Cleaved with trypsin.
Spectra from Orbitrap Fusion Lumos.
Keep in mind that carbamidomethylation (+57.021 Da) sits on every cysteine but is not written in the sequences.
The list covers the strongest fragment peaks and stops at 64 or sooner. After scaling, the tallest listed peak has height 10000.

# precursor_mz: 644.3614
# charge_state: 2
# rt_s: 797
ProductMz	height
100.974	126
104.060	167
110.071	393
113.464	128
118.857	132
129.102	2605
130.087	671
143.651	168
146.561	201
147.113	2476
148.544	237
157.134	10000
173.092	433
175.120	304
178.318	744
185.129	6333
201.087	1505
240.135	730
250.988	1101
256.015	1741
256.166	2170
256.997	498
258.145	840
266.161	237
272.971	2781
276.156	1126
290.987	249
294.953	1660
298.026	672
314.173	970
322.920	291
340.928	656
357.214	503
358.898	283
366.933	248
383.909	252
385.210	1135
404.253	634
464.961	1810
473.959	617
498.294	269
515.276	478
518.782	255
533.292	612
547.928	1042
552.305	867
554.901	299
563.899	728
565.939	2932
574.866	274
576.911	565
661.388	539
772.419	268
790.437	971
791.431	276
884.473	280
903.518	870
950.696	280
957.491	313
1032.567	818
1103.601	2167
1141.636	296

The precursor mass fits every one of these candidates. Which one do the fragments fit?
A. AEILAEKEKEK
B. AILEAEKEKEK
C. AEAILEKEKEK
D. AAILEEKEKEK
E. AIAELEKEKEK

E, namely AIAELEKEKEK. Matched b and y ion counts: 10 for A, 11 for B, 11 for C, 10 for D and 15 for E.

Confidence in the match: 0.99
Labelled peaks: 129.102 y1-H2O, 130.087 y1-NH3, 147.113 y1, 157.134 a2, 173.092 int(AE-CO), 185.129 b2, 201.087 int(AE), 256.166 b3, 258.145 y2-H2O, 276.156 y2, 314.173 int(IAE), 357.214 a4, 385.210 b4, 404.253 y3, 498.294 b5, 515.276 y4-H2O, 533.292 y4, 552.305 y9^2, 661.388 y5, 772.419 y6-H2O, 790.437 y6, 884.473 b8, 903.518 y7, 1032.567 y8, 1103.601 y9